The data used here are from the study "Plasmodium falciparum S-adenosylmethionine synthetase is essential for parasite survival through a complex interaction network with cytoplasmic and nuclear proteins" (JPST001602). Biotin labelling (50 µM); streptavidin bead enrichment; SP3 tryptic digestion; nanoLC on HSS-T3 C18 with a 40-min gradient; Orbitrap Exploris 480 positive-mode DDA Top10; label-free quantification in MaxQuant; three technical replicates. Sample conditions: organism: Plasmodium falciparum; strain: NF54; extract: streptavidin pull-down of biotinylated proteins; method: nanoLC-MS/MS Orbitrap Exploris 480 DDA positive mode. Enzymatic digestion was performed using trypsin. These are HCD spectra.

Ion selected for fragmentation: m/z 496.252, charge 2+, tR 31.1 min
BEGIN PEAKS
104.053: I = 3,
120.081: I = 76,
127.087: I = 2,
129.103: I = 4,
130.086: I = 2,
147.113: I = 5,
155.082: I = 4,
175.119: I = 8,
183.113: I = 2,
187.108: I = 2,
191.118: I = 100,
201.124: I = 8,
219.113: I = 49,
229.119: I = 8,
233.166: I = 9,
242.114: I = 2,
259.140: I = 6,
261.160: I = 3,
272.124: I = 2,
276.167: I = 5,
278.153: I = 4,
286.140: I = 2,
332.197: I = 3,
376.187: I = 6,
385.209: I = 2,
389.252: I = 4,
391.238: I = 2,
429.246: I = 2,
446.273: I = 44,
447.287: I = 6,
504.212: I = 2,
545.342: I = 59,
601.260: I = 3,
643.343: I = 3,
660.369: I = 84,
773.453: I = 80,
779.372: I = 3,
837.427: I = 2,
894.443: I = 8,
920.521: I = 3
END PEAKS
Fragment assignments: y1 147.113; y2 278.153; y3 391.238; y7 837.427; y8 894.443; b2 155.082; b3 242.114; b6 601.260; y1-H2O 129.103; y1-NH3 130.086; a2 127.087; imm. M 104.053
Potential peptides:
* PGSMIDLMK | 85%
Modifications: none | Formula: C42H74N10O13S2 | Matched intensity: 7% | Backbone bonds with an ion: 6 of 8 | Neutral mass: 990.489 Da | Termini: one end was not made by the enzyme | Order not fixed by the main ion series: M4-D6